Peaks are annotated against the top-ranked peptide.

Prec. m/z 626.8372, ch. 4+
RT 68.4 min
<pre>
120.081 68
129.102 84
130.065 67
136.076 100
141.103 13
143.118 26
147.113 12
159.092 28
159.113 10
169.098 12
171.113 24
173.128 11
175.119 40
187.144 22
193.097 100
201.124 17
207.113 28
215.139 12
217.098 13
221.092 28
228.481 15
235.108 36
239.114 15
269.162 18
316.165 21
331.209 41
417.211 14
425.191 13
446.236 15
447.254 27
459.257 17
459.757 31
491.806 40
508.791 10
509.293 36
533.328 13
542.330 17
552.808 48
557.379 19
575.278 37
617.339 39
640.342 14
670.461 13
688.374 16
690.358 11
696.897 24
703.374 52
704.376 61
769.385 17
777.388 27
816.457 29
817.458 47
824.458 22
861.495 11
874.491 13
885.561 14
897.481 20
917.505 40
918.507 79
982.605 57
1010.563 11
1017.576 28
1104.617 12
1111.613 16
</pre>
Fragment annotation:
ion	m/z
y(2)	269.162
y(6)	640.342
y(7)	769.385
y(8)	897.481
y(9)	1010.563
y(10)	1111.613
y(13)^2	696.897
y(16)^2	824.458
b(2)	221.092
b(3)-H2O	316.165
a(2)	193.097
internal WTH	425.191
Y immonium	136.076
W immonium	159.092
Shortlist:
* GYIWTHVGPTPAITIKESVANHL (0.90)
Mods: none; Chemical formula: C116H178N30O32; Calculated mass: 2503.3223 Da; Mass error: -1.1 ppm; Intensity explained: 23%; Bonds covered: 9 of 22; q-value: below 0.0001; Observed mass: 2503.320 Da; Order not fixed by the main ion series: G1-Y2, I3-V7, G8-T10, P11-I13, S18-N21, H22-L23

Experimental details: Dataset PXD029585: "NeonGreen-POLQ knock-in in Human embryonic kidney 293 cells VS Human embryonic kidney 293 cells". The sample analysed here came from Homo sapiens. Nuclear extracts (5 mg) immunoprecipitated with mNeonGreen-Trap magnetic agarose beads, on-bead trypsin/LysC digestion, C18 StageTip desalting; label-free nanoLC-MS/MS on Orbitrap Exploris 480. Recorded for this sample: strain: HEK-293T; material: nuclear extract; extract: mNeonGreen-Trap immunoprecipitation. Peptides were produced with trypsin as the protease. Which instrument and fragmentation? Orbitrap Exploris 480 and HCD.